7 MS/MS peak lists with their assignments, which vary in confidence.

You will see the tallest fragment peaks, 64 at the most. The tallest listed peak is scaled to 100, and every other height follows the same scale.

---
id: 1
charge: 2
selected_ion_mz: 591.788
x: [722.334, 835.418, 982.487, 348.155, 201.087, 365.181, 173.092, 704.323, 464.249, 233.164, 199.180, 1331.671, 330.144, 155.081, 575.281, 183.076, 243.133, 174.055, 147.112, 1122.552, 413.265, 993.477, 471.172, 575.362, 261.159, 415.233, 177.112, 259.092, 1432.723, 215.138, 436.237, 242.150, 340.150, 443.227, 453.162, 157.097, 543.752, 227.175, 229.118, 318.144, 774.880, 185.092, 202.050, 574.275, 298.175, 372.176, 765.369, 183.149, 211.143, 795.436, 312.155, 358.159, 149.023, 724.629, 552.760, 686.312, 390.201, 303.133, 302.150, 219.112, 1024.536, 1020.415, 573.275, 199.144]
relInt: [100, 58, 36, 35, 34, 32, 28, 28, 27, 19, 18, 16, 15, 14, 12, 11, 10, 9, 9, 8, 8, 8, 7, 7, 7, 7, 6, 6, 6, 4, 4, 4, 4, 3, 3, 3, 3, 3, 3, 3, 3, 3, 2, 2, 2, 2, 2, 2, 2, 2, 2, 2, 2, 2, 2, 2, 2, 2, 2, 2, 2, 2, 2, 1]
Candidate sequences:
* EAFLEEVW(diox)K [90%]
Observed mass: 1181.561 Da
Fragment matches: {"y1": 147.11, "a2": 173.09, "b2-18": 183.08, "b2": 201.09, "LE-28 internal": 215.14, "AF internal": 219.11, "EV internal": 229.12, "FL-28 internal": 233.16, "LE internal": 243.13, "EE internal": 259.09, "FL internal": 261.16, "VW(diox) internal": 318.14, "b3-18": 330.14, "EEV-18 internal": 340.15, "b3": 348.16, "EEV internal": 358.16, "y2": 365.18, "LEE internal": 372.18, "FLE internal": 390.20, "b4-18": 443.23, "y3": 464.25, "y4-18": 575.28, "y5-18": 704.32, "y5": 722.33, "y6": 835.42, "y7": 982.49}

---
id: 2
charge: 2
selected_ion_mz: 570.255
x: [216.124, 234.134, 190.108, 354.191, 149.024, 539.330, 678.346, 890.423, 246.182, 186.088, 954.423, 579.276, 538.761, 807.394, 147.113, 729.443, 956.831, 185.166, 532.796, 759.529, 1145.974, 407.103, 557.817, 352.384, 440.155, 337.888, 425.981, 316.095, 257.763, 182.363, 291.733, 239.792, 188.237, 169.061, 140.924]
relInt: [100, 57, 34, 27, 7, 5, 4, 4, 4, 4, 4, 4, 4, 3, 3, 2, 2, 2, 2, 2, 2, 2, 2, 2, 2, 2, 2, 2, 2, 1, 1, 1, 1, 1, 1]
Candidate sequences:
* GQM(ox)EVW(diox)DVK [40%]
Observed mass: 1138.495 Da
Fragment matches: {"y1": 147.11, "b2-17": 169.06, "b2": 186.09, "y2": 246.18, "b3-17": 316.10, "y4": 579.28, "y5": 678.35, "y6": 807.39, "y7-64": 890.42, "y7": 954.42}

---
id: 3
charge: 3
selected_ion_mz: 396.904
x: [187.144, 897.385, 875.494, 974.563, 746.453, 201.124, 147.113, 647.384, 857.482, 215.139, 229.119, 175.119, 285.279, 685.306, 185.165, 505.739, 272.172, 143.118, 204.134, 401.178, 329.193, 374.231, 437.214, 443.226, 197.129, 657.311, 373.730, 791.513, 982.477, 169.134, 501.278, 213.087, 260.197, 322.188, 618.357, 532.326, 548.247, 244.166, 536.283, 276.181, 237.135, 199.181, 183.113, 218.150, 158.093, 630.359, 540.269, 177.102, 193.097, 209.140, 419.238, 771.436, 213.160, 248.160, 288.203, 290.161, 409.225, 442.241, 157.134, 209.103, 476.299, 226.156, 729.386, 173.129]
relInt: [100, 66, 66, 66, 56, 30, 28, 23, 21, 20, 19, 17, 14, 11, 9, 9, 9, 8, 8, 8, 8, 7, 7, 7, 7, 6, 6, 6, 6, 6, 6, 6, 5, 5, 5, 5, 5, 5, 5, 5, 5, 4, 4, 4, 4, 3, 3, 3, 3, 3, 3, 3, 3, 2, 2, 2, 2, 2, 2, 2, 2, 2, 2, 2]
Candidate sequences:
* TLVEVSRSLGK [99%]
Observed mass: 1187.690 Da
Fragment matches: {"y1": 147.11, "SL-28 internal": 173.13, "SL-18 internal": 183.11, "LV-28 internal": 185.17, "a2": 187.14, "b2-18": 197.13, "SL internal": 201.12, "y2": 204.13, "LV internal": 213.16, "b2": 215.14, "VE internal": 229.12, "y7^2": 373.73, "y6-17": 630.36, "y6": 647.38, "y7": 746.45, "y8-18": 857.48, "y8": 875.49, "y9": 974.56}

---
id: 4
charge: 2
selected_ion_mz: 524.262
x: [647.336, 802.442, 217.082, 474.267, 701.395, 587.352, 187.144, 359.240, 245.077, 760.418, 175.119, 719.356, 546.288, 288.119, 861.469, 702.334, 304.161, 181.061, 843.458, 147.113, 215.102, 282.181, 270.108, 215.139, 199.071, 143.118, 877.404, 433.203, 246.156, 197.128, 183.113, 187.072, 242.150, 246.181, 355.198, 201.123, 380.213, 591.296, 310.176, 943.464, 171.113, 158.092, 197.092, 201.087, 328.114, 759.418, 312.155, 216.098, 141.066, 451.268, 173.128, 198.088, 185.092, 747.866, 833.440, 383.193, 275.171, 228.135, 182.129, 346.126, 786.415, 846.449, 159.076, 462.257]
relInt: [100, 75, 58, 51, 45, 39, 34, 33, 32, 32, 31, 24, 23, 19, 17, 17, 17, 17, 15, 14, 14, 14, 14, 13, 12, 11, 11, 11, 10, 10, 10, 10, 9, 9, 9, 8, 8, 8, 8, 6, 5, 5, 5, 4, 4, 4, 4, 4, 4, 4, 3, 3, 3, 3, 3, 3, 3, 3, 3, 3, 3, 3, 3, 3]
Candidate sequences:
* DETNLDLAR at M+1 [99%]
Observed mass: 1046.509 Da (M+1 peak)
Fragment matches: {"y1-17": 158.09, "y1": 175.12, "a2": 217.08, "b2": 245.08, "y2": 246.16, "b3-18": 328.11, "b3": 346.13, "y3": 359.24, "y4": 474.27, "y5": 587.35, "y6": 701.40, "y7": 802.44}

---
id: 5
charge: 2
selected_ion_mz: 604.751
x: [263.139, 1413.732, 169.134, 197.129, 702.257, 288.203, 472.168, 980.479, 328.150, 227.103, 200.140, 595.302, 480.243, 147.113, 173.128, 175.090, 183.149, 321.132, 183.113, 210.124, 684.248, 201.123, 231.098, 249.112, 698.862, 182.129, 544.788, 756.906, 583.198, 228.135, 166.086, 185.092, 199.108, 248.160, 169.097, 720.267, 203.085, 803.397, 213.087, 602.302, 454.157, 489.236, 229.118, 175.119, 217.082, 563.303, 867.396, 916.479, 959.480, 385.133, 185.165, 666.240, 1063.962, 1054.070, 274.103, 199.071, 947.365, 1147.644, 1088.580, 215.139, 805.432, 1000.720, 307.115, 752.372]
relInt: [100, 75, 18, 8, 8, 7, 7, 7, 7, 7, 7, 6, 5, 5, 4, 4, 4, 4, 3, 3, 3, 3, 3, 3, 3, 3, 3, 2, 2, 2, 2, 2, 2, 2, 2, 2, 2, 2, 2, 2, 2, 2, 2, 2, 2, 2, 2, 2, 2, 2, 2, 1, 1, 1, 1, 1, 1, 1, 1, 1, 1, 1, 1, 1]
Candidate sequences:
* ETDGSETPEPF [75%]
Observed mass: 1207.487 Da
Fragment matches: {"y1": 166.09, "b2-18": 213.09, "b2": 231.10, "y2": 263.14, "TDG internal": 274.10, "ETP internal": 328.15, "b4-18": 385.13, "b5-18": 472.17, "y4": 489.24, "b7-18": 702.26, "b7": 720.27}

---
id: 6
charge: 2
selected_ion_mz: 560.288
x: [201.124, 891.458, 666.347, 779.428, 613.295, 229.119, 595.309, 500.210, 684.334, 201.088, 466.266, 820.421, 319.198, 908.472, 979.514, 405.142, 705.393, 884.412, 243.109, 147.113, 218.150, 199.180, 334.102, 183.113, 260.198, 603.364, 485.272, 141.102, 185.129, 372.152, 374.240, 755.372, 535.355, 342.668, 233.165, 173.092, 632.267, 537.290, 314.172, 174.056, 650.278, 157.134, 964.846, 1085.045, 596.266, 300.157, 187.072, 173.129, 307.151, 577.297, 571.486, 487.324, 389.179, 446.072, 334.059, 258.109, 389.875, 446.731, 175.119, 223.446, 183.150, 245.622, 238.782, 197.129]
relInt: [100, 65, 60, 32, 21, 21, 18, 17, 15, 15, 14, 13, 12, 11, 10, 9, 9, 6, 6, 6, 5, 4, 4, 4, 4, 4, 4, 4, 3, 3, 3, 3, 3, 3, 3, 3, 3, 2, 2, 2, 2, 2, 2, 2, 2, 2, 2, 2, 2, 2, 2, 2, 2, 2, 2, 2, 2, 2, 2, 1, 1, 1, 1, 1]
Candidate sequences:
* DLADW(diox)LNIK [90%]
Observed mass: 1118.561 Da
Fragment matches: {"y1": 147.11, "a2": 201.12, "b2": 229.12, "y2": 260.20, "b3": 300.16, "y3": 374.24, "ADW(diox) internal": 405.14, "y4": 487.32, "y5": 705.39, "y6": 820.42, "y7": 891.46}

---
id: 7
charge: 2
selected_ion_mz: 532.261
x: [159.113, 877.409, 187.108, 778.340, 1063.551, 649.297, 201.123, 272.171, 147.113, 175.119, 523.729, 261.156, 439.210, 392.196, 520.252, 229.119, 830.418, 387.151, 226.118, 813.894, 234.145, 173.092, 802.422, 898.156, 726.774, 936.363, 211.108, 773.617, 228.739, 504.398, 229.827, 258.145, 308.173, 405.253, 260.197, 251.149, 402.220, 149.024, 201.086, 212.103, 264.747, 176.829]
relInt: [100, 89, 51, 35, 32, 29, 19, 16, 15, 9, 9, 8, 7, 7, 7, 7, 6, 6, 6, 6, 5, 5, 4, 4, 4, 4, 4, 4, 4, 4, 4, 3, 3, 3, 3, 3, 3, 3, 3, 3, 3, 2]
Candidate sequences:
* SVVEEQMNK [90%]
Observed mass: 1062.507 Da
Fragment matches: {"y1": 147.11, "a2": 159.11, "b2": 187.11, "VE-28 internal": 201.12, "VE-18 internal": 211.11, "VE internal": 229.12, "y2": 261.16, "EEQ internal": 387.15, "y3": 392.20, "y7^2": 439.21, "y4": 520.25, "y5": 649.30, "y6": 778.34, "y7": 877.41}

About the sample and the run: The origin of the sample is Mus musculus. Protease used: trypsin. The mass spectrometer used for acquisition was Q Exactive HF. These are deconvoluted peaks, so an ion of higher charge, the precursor included, can appear at its 1+ m/z.